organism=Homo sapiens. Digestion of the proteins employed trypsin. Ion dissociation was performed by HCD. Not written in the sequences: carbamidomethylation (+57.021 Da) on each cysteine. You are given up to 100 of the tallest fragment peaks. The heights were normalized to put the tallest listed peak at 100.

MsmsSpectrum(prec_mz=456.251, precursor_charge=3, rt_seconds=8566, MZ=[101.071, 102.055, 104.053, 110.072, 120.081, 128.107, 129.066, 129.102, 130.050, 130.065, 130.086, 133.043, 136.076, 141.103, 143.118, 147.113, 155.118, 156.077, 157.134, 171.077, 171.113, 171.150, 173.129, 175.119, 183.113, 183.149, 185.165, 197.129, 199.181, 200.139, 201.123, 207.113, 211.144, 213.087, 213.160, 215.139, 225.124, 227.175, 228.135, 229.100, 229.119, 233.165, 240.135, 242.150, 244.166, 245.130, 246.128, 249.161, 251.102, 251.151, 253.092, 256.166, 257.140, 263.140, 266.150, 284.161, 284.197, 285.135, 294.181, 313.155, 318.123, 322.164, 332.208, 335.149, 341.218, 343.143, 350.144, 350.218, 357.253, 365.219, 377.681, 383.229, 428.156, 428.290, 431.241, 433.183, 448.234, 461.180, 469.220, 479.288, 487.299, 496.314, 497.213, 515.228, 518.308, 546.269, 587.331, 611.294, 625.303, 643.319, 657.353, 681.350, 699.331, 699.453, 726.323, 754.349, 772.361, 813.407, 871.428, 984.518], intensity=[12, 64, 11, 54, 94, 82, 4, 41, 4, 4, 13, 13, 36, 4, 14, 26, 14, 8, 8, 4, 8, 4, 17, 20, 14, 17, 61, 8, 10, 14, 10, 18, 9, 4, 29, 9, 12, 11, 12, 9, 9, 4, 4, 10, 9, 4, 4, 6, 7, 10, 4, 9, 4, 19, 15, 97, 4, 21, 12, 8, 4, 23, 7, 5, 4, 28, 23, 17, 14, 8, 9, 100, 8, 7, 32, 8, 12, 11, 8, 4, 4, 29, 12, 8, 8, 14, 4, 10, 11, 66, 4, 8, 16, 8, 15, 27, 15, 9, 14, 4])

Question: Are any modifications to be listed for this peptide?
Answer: Yes, it is modified: acetylation on the N-terminus.

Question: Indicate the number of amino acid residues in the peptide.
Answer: Number of residues: 11.

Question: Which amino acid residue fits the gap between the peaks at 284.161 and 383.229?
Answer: A difference of 99.068 is observed; it matches valine (V), residue mass 99.068.

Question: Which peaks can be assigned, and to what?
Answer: b3+ at 383.229; b2+ at 284.161; immonium F at 120.081; a1+ at 128.107; y5+ at 643.319; immonium E at 102.055; int VL-CO at 185.165; immonium H at 110.072; y1-H2O+ at 129.102; y3+ at 431.241; int VL at 213.160; b4+ at 496.314; y6-H2O+ at 754.349; y1+ at 147.113; int PDH at 350.144; y5++ at 322.164; int HF at 285.135; y6+ at 772.361; b2-H2O+ at 266.150; y4+ at 546.269; y7+ at 871.428; int QV-CO at 200.139; y1-NH3+ at 130.086; y2+ at 294.181; immonium Q at 101.071; int QV at 228.135; int PDHF at 497.213; y5-H2O+ at 625.303; int VE-CO at 201.123; y6-H2O++ at 377.681; a2+ at 256.166; int VE at 229.119; b3-H2O+ at 365.219; y5-H2O++ at 313.155; int HF-CO at 257.140; int DH at 253.092; b4-NH3+ at 479.288; y8+ at 984.518; int PD at 213.087; int QVL at 341.218

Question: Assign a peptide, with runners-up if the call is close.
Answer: [Acetyl]-IQVLVEPDHFK (0.99)

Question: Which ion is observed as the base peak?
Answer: The peak at m/z 383.229 comes from b3+, that is, the first 3 residues (IQV), charge 1+.